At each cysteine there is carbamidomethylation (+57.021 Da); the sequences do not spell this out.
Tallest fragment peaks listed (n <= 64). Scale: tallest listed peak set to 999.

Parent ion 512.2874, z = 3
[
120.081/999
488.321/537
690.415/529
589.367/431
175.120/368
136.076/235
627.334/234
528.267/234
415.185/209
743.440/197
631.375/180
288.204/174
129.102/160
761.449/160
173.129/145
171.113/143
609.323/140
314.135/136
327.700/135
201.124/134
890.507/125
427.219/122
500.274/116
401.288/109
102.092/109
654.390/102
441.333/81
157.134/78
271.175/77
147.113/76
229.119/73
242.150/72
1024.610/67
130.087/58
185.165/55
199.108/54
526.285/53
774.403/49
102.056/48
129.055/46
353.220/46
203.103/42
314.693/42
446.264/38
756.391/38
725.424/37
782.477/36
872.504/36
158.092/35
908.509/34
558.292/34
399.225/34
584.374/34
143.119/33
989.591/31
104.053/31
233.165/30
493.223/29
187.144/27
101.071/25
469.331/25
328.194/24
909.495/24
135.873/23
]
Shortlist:
  TPTDIVFATTSLLR	99%
Modified residues: none; Elemental formula: C69H115N17O22; Mass error: +0.1 ppm; Bond coverage: 11 of 13; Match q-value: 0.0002; From protein: Spt5 C-terminal domain-containing protein (Tb11.01.2885, Q383G9); Protein's organism: Trypanosoma brucei; Precursor neutral mass: 1533.840 Da; Residues whose order the peaks leave open: T1-P2, T3-D4
What each peak is: immonium F 120.081, y1-NH3 158.092, a2 171.113, internal-SL-CO 173.129, y1 175.120, b2 199.108, internal-SL 201.124, internal-TT 203.103, internal-DI 229.119, y2-NH3 271.175, y2 288.204, internal-PTD 314.135, y3 401.288, b4 415.185, internal-PTDI 427.219, y4 488.321, a5 500.274, internal-PTDIV 526.285, b5 528.267, y5 589.367, b6-H2O 609.323, b6 627.334, y6 690.415, y7-H2O 743.440, b7-H2O 756.391, y7 761.449, b7 774.403, y8-H2O 890.507, y8 908.509, y9-H2O 989.591

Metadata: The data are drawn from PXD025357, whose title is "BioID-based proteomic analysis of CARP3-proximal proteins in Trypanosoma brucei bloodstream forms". The sample was sourced from Trypanosoma brucei. The sample: material: cells; time: bloodstream form. Digestion was done with trypsin. Spectra were acquired on Q Exactive. Fragments with a clear isotope pattern were recalculated as singly charged ions.